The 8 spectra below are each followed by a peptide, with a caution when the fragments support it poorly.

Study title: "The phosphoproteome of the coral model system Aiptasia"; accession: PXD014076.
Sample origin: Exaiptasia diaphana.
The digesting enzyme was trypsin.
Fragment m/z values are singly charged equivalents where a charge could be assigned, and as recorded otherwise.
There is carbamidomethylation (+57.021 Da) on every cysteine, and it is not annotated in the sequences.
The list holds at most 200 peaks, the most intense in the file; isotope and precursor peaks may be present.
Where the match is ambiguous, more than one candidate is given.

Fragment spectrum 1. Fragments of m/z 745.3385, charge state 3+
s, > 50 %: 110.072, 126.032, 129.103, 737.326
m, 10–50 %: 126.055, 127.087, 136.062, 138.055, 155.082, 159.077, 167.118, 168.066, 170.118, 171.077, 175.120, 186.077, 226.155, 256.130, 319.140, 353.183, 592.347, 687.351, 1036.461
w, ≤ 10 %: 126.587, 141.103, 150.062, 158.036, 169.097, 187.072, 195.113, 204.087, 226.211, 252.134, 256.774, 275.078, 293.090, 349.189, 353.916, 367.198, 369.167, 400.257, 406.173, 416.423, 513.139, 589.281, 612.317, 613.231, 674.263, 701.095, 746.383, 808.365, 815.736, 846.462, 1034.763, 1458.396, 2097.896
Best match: TGPPPTAPKPSS[Phospho]PMAPAYSHY
Estimated confidence: 0.65
Alternatives: TGPPPTAPKPS[Phospho]SPMAPAYSHY (0.20); none of these (0.15)
Neutral mass: 2232.994 Da
Peak assignments under the best match: y2+ (319.14); y3+ (406.17); y6+ (737.33); y6++ (369.17); y7+ (808.37); y9+ (1036.46); b2+ (159.08); b3+ (256.13); b4+ (353.18); internal GPP (252.13); internal GPPP (349.19); internal PPTA (367.20); internal PPTAPK (592.35); H immonium (110.07)

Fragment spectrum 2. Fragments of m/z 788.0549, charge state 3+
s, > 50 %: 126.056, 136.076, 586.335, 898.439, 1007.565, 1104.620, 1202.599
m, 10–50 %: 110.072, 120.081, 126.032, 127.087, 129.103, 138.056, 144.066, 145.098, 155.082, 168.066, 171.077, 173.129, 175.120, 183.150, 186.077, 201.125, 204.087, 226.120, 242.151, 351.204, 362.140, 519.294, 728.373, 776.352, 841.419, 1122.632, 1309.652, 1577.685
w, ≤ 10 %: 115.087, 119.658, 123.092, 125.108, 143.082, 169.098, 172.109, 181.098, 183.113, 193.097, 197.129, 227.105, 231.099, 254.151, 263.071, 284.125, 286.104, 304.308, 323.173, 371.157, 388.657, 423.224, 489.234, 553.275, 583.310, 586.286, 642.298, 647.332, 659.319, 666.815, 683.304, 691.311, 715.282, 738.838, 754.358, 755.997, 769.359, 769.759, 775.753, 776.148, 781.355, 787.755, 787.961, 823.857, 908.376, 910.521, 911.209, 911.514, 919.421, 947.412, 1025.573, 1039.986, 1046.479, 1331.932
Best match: M[Oxidation]DVSKPTGDVIPPGALT[Phospho]PNLSR selected as M+1
Estimated confidence: 0.90
Alternatives: none found
Share of listed intensity explained: 33% | Neutral mass: 2361.143 Da (M+1 peak)
Peak assignments: y1+ (175.12); y5+ (586.34); y10++ (553.28); y11+ (1202.60); b2+ (263.07); b3+ (362.14); b9+ (947.41); b10+ (1046.48); y9-H3PO4+ (910.52); y10-H3PO4+ (1007.57); y11-H3PO4+ (1104.62); a9+ (919.42); internal PGA (226.12); internal GAL (242.15); internal PPGA (323.17); internal PTGD (371.16); internal PTGDVI (583.31)

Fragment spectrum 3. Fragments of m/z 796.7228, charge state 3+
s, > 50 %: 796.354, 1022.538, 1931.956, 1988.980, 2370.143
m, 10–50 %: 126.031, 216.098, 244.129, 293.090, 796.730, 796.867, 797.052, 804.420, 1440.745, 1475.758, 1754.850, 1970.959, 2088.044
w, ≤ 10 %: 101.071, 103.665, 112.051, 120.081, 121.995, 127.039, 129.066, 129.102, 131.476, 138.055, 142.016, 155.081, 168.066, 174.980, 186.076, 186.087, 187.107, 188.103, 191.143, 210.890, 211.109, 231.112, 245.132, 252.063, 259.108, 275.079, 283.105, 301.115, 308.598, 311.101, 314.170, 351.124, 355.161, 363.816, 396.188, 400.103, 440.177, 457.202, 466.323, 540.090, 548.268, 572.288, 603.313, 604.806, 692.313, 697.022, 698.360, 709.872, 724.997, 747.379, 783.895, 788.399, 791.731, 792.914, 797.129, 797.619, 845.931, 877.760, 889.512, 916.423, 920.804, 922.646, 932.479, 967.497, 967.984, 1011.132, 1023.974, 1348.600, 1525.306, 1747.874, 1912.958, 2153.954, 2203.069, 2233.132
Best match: QGDVGPSGSQGPIGEP[Oxidation]GPQGP[Oxidation]KGPR
Estimated confidence: 0.10
Alternatives: QGDVGPSGSQGPIGEP[Oxidation]GPQGPKGP[Oxidation]R (0.10); QGDVGPSGSQGPIGEP[Oxidation]GP[Oxidation]QGPKGPR (0.10); none of these (0.70)
Neutral mass: 2387.147 Da
Peak assignments under the best match: y10+ (1022.54); y12++ (604.81); y14++ (709.87); y15+ (1475.76); y17++ (845.93); y18+ (1747.87); y20+ (1931.96); y21+ (1988.98); y22+ (2088.04); y23+ (2203.07); b2+ (186.09); b3+ (301.12); b5+ (457.20); y21-H2O+ (1970.96); b3-H2O+ (283.11); b5-NH3+ (440.18); b15-H2O+ (1348.60); a1+ (101.07); internal GP (155.08); internal SQ-CO (188.10); internal SQ (216.10); internal P[Oxidation]GPQ (396.19)

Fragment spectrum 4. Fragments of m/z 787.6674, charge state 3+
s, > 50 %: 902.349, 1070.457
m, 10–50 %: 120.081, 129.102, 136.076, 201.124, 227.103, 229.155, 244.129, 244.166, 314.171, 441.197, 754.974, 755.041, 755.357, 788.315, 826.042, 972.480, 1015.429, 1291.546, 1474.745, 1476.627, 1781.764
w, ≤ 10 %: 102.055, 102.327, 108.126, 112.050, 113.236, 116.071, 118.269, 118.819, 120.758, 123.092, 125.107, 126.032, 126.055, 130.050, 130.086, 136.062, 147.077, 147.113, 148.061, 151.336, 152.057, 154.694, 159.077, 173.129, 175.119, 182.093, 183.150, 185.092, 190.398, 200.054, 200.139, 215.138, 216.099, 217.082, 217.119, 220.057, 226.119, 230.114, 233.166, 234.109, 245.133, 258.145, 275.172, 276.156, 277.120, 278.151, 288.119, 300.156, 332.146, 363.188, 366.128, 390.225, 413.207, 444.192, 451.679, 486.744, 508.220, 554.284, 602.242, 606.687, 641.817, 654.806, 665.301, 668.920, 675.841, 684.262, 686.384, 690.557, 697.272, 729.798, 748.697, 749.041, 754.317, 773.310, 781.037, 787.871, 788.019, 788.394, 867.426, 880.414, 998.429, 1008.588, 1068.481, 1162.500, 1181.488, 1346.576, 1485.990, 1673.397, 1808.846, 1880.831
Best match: HESSSSSAEIFEPETQGFS[Phospho]PK
Estimated confidence: 0.45
Alternatives: HESSSSSAEIFEPET[Phospho]QGFSPK (0.45)
Neutral mass: 2359.980 Da
Peak assignments under the best match: y1+ (147.11); y2+ (244.17); y9+ (1070.46); y11+ (1346.58); b8+ (773.31); b9+ (902.35); b9++ (451.68); b10+ (1015.43); b10++ (508.22); b11+ (1162.50); b12+ (1291.55); y1-H2O+ (129.10); y1-NH3+ (130.09); y9-H3PO4+ (972.48); y9-H3PO4++ (486.74); y10-H2O+ (1181.49); b7-H2O+ (684.26); internal SAE (288.12); internal AEI (314.17); E immonium (102.06); F immonium (120.08)

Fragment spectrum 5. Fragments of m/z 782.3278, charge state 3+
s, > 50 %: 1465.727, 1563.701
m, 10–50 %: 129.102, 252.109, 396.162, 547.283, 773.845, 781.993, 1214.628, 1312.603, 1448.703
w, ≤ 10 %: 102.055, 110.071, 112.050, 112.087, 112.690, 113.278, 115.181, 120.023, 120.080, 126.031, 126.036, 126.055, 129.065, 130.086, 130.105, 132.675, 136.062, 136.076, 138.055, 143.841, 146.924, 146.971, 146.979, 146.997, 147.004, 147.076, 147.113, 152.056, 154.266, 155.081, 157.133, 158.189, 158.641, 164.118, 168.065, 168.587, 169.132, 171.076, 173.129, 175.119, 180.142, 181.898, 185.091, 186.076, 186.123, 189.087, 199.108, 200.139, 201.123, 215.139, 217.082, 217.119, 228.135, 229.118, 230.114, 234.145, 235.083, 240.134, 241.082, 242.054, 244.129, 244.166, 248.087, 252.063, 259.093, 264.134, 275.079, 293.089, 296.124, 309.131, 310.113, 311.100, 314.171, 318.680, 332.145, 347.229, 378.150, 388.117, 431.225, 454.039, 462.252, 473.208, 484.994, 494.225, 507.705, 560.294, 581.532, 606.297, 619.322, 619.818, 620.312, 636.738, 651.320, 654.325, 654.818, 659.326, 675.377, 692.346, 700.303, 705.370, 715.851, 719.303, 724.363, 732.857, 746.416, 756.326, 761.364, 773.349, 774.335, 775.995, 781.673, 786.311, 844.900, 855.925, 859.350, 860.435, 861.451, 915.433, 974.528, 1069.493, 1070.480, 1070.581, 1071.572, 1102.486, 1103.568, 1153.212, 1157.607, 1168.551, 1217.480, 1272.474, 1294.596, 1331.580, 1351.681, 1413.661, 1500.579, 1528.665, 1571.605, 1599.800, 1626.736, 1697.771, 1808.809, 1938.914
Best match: FASRQS[Phospho]GMES[Phospho]ELDAKPTSSR selected as M+1
Estimated confidence: 0.75
Alternatives: FAS[Phospho]RQSGMES[Phospho]ELDAKPTSSR selected as M+1 (0.15)
Neutral mass: 2343.962 Da (M+1 peak)
Peak assignments under the best match: y1+ (175.12); y5+ (547.28); y6+ (675.38); y7+ (746.42); y8+ (861.45); y8++ (431.23); y9+ (974.53); y10+ (1103.57); y12++ (700.30); y12-H3PO4++ (651.32); b6-H3PO4+ (659.33); b11-H3PO4+ (1272.47); b11-H3PO4++ (636.74); b13-H3PO4+ (1500.58); b14-H3PO4++ (786.31); precursor-H2O+++ (776.00); precursor+++ (781.99); E immonium (102.06); R-NH3 immonium (112.09); F immonium (120.08)

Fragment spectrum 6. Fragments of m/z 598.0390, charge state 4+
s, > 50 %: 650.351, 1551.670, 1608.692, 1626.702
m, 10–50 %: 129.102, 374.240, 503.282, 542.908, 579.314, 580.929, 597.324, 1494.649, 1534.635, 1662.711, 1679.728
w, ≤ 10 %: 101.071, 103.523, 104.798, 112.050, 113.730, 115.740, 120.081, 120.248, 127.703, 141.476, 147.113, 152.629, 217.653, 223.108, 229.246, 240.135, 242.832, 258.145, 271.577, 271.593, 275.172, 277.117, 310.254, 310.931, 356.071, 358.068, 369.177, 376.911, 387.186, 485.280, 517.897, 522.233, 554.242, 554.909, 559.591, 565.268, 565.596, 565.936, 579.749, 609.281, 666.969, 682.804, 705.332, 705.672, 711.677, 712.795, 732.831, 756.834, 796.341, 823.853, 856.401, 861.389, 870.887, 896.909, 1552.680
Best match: unassigned
Neutral mass: 2388.127 Da

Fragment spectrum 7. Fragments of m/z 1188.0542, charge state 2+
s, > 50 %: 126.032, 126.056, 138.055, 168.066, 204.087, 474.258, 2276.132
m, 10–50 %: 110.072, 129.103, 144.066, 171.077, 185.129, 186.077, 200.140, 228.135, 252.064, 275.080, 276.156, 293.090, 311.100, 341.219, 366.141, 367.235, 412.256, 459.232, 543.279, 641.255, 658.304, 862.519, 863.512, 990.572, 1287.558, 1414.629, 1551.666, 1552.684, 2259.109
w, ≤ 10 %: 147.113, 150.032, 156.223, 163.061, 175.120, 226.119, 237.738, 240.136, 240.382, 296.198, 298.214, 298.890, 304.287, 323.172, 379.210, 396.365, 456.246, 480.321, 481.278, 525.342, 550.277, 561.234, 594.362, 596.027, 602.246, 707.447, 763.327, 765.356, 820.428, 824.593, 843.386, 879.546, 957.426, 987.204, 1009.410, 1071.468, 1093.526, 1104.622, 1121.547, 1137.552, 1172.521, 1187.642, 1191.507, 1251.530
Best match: ALLNLSLHQNTNNGQDS[Phospho]PTEK selected as M+1
Estimated confidence: 0.99
Alternatives: none found
Share of listed intensity explained: 27% | Neutral mass: 2374.094 Da (M+1 peak)
Peak assignments: y1+ (147.11); y2+ (276.16); y4+ (474.26); y5+ (641.26); b2+ (185.13); b3+ (298.21); b4+ (412.26); b5+ (525.34); b8+ (862.52); b9+ (990.57); b10+ (1104.62); y1-H2O+ (129.10); y4-H2O+ (456.25); y5-H3PO4+ (543.28); y6-H3PO4+ (658.30); y8-H3PO4+ (843.39); y9-H3PO4+ (957.43); y10-H3PO4+ (1071.47); y11-H3PO4+ (1172.52); y13-H3PO4+ (1414.63); b6-H2O+ (594.36); b7-H2O+ (707.45); internal LLN (341.22); internal LHQ (379.21); H immonium (110.07)

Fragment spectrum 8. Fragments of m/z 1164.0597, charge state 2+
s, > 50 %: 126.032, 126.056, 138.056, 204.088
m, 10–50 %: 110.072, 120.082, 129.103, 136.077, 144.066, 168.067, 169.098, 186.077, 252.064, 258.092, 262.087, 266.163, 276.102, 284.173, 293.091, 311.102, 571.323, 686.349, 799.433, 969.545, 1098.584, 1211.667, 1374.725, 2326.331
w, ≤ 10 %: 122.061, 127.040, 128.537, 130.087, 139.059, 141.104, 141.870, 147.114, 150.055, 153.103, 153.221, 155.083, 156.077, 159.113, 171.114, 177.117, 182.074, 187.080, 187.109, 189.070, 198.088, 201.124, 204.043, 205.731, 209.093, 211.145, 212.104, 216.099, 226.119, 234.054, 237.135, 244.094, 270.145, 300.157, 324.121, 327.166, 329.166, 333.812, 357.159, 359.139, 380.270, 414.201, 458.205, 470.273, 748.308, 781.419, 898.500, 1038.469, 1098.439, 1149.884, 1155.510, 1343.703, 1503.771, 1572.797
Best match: GMSVTCTSEYIEAVIDTSVHK
Estimated confidence: 0.90
Alternatives: none found
Share of listed intensity explained: 35% | Neutral mass: 2326.105 Da
Peak assignments: y1+ (147.11); y2+ (284.17); y4+ (470.27); y5+ (571.32); y6+ (686.35); y7+ (799.43); y8+ (898.50); y9+ (969.55); y10+ (1098.58); y11+ (1211.67); y12+ (1374.73); y13+ (1503.77); b2+ (189.07); b3+ (276.10); y1-H2O+ (129.10); y1-NH3+ (130.09); y2-H2O+ (266.16); y7-H2O+ (781.42); y14-H2O+ (1572.80); b3-H2O+ (258.09); b4-H2O+ (357.16); b5-H2O+ (458.21); internal EAV (300.16); H immonium (110.07); Y immonium (136.08)